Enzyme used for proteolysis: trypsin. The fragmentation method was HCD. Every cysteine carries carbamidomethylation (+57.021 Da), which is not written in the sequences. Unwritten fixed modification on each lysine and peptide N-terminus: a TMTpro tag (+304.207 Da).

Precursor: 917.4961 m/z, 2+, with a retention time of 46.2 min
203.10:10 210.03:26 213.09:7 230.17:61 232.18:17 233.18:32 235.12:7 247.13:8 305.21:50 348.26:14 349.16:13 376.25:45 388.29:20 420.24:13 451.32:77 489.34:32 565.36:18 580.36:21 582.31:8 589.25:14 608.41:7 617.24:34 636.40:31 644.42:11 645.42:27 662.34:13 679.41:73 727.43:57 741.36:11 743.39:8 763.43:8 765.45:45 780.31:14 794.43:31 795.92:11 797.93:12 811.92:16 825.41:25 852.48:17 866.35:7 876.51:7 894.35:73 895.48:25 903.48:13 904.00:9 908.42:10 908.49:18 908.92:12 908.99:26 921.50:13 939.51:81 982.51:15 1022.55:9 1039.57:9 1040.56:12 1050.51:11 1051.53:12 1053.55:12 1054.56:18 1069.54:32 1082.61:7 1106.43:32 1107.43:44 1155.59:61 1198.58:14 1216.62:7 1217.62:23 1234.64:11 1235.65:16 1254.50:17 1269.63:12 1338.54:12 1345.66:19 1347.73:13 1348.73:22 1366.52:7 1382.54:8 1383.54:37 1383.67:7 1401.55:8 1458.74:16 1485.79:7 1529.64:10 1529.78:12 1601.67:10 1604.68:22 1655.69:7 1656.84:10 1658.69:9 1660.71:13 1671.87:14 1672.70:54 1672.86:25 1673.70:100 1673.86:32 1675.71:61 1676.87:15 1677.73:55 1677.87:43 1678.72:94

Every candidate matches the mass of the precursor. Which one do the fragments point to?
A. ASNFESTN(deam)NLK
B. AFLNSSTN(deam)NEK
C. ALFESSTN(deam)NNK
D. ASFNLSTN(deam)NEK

ALFESSTN(deam)NNK, option C. Count the b and y ions that match: 4 for A, 7 for B, 20 for C and 5 for D.

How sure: confident
What each peak is: {"whole tag": 305.21, "a1": 348.26, "b1": 376.25, "y1": 451.32, "b2": 489.34, "y2": 565.36, "a3": 608.41, "b3": 636.40, "y3": 679.41, "b4": 765.45, "y4": 794.43, "b5": 852.48, "y5": 895.48, "precursor-H2O++": 908.49, "precursor-NH3++": 908.99, "b6-H2O": 921.50, "b6": 939.51, "y6": 982.51, "b7-H2O": 1022.55, "b7": 1040.56, "y7-H2O": 1051.53, "y7": 1069.54, "b8": 1155.59, "y8": 1198.58, "b9": 1269.63, "y9": 1345.66, "b10": 1383.67, "y10": 1458.74}